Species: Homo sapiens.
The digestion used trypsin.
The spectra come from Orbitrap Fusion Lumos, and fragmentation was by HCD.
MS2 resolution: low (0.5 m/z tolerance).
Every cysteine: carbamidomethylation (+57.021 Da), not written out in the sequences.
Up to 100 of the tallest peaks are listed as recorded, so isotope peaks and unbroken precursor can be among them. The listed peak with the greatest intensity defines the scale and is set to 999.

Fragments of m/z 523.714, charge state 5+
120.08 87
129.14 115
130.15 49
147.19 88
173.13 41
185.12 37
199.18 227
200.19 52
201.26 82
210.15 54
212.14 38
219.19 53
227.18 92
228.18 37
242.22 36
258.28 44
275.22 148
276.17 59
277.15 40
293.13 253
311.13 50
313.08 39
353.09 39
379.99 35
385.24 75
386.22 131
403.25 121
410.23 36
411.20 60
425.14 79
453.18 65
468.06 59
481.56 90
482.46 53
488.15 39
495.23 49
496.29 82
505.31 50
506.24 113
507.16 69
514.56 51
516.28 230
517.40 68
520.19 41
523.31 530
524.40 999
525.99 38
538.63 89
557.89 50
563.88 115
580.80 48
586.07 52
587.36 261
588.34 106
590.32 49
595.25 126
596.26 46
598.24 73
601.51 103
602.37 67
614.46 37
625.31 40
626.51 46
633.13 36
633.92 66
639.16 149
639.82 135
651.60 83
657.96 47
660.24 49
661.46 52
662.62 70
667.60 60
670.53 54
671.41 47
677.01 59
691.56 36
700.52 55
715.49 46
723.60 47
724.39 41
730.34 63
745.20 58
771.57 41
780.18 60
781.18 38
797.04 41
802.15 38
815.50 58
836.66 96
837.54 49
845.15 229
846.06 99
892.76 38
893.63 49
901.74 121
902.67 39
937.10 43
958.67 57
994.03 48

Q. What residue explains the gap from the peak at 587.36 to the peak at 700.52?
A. A difference of 113.16 is observed; it matches leucine or isoleucine (L/I), residue mass 113.08.

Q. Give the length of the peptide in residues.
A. 23 residues in total.

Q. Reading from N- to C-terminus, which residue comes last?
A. K, that is, lysine.

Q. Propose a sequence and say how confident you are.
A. ILSILRHQNLLKELQDLALQGAK
ID confidence: secure, 99%

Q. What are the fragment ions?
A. 129.14 is y1-H2O | 147.19 is y1 | 199.18 is a2 | 227.18 is b2 | 275.22 is y3 | 385.24 is y4-H2O | 403.25 is y4 | 481.56 is b8++ | 516.28 is y5 | 517.40 is y5 isotope | 538.63 is b9++ | 587.36 is y6 | 588.34 is y6 isotope | 639.16 is b16+++ | 651.60 is b11++ | 700.52 is y7 | 715.49 is b12++ | 780.18 is b13++ | 815.50 is y8 | 836.66 is b14++

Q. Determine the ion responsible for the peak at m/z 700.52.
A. Peak at m/z 700.52, assigned y7: the last 7 residues (LALQGAK), charge 1+.

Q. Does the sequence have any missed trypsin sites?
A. Number missed: 2, directly after R6 and K12.